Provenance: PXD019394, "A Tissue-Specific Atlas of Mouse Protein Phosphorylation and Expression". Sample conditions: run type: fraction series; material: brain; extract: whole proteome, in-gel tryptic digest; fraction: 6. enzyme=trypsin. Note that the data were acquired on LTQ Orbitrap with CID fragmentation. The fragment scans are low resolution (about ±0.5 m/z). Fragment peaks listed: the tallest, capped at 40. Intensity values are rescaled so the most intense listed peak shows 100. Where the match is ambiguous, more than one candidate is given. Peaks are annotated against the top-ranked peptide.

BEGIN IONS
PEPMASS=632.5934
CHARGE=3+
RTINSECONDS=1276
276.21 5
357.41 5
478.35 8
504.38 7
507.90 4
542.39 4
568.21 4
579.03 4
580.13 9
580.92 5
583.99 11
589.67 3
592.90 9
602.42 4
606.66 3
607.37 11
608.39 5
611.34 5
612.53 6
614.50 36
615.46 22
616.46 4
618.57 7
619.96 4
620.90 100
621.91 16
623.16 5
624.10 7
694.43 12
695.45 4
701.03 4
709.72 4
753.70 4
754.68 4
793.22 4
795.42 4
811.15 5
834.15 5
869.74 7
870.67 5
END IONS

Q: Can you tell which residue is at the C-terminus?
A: R (arginine).

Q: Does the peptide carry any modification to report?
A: Yes. Modification list: carbamidomethylation on C4.

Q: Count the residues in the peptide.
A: Its length is 18 residues.

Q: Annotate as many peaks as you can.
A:
- 276.21: y2
- 478.35: y4
- 607.37: y5
- 694.43: y6
- 795.42: y7
- 611.34: y11++
- 834.15: y15++
- 580.13: y16+++
- 507.90: b10++
- 592.90: b12-H2O++
- 608.39: y5 isotope
- 695.45: y6 isotope

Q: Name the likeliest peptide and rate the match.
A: SAAC[+57.0215]AVDHDSSTSESDTR
Posterior probability: 0.99
Competing matches: none in contention